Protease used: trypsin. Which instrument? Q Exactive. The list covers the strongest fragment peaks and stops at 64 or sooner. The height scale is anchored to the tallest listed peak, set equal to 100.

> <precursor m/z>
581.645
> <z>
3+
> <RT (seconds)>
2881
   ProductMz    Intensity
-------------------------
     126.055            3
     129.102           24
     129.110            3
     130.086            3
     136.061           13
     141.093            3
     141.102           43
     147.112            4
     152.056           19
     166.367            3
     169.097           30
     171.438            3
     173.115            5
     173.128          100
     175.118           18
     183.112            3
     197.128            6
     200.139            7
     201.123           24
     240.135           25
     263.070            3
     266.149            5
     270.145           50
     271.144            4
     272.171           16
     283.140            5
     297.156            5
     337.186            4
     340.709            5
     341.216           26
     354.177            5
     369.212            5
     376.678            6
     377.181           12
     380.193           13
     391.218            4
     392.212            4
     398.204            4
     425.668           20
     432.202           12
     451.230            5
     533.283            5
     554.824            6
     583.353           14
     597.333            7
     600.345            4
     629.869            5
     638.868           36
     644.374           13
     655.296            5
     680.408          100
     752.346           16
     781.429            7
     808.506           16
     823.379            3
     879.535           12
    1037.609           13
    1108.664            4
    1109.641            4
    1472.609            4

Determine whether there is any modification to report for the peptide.
Yes, the peptide is modified: phosphorylation on S3.

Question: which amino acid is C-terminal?
That is arginine (R).

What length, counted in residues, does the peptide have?
Number of residues: 17.

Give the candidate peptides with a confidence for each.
{"SLS[Phospho]VPAAGTAKPPTLPR": "90%", "S[Phospho]LSVPAAGTAKPPTLPR": "10%"}

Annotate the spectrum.
internal PA-CO = 141.102; internal PA = 169.097; a_2+ = 173.128; y_1+ = 175.118; b_2-H2O+ = 183.112; internal VP = 197.128; internal AK = 200.139; b_2+ = 201.123; internal PAA = 240.135; b_3-H3PO4+ = 270.145; y_2+ = 272.171; internal PAAG = 297.156; y_6++ = 340.709; b_4-H3PO4+ = 369.212; internal PAAGT = 398.204; y_11++ = 554.824; y_5+ = 583.353; y_13-H2O++ = 629.869; y_13++ = 638.868; y_6+ = 680.408; y_7+ = 808.506; y_8+ = 879.535; y_10+ = 1037.609; y_11+ = 1108.664

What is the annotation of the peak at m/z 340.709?
m/z 340.709 is identified as y_6++, representing the last 6 residues (PPTLPR), charge 2+.